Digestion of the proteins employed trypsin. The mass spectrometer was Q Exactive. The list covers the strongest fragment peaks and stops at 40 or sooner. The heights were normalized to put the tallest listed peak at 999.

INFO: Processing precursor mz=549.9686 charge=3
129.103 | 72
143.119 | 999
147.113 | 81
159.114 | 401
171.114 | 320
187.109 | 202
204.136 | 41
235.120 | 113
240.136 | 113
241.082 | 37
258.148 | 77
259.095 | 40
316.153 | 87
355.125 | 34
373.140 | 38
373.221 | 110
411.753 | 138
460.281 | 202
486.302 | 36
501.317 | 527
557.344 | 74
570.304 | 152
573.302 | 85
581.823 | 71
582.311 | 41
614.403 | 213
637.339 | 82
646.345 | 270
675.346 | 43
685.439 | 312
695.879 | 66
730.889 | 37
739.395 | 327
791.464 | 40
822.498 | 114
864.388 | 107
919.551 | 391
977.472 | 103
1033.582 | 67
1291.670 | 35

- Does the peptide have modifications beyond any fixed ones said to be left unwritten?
  None.

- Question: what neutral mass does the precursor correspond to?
  1646.884 Da. Working: subtract the proton mass 1.00728 from the m/z, then multiply by 3.

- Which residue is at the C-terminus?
  Lysine [K].

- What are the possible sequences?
  AVSVEENPHAIPTRK 0.99

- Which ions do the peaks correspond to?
  y1-H2O (129.103), a2 (143.119), y1 (147.113), internal VS-CO (159.114), b2 (171.114), internal VS (187.109), internal PH (235.120), b3-H2O (240.136), internal EE-H2O (241.082), b3 (258.148), internal EE (259.095), internal SVE (316.153), internal EEN-H2O (355.125), internal EEN (373.140), y7^2+ (411.753), y8^2+ (460.281), y4 (501.317), y10^2+ (581.823), y5 (614.403), y11-H2O^2+ (637.339), y11^2+ (646.345), y6 (685.439), y12^2+ (695.879), y13-NH3^2+ (730.889), y13^2+ (739.395), y7 (822.498), y8 (919.551)

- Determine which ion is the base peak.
  That's a2 at m/z 143.119, in other words the first 2 residues (AV), charge 1+, minus CO.

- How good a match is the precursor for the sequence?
  Against the calculated m/z of 549.9653, the error is +6.0 ppm.

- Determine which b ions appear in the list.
  b2 and b3.

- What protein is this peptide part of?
  Thiocyanate methyltransferase 1 (HOL1, Q0WP12), residues 201 to 215 (shared; other genes: 1).